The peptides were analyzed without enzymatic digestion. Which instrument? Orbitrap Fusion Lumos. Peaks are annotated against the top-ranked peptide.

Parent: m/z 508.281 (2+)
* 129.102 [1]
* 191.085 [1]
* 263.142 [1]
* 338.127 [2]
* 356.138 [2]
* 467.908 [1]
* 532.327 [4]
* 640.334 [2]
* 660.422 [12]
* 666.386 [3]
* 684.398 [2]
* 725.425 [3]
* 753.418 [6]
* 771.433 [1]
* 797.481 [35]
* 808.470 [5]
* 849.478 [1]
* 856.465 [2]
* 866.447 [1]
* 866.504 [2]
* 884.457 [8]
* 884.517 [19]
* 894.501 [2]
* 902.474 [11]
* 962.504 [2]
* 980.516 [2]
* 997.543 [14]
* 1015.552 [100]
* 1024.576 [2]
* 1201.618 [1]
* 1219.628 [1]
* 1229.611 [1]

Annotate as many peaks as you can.
263.142 -> y2; 532.327 -> y4; 660.422 -> y5; 797.481 -> y6; 884.517 -> y7; 356.138 -> b3; 640.334 -> b5; 753.418 -> b6; 884.457 -> b7; 866.504 -> y7-18; 338.127 -> b3-18; 866.447 -> b7-18; 191.085 -> a2; 725.425 -> a6; 856.465 -> a7; 1015.552 -> parent

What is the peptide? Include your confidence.
MSHKRIML (confident, 99%)

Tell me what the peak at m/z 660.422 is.
Peak at m/z 660.422, assigned y5: the last 5 residues (KRIML), charge 1+.

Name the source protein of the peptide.
X-ray repair cross-complementing protein 6 (XRCC6, P12956), residues 161 to 168.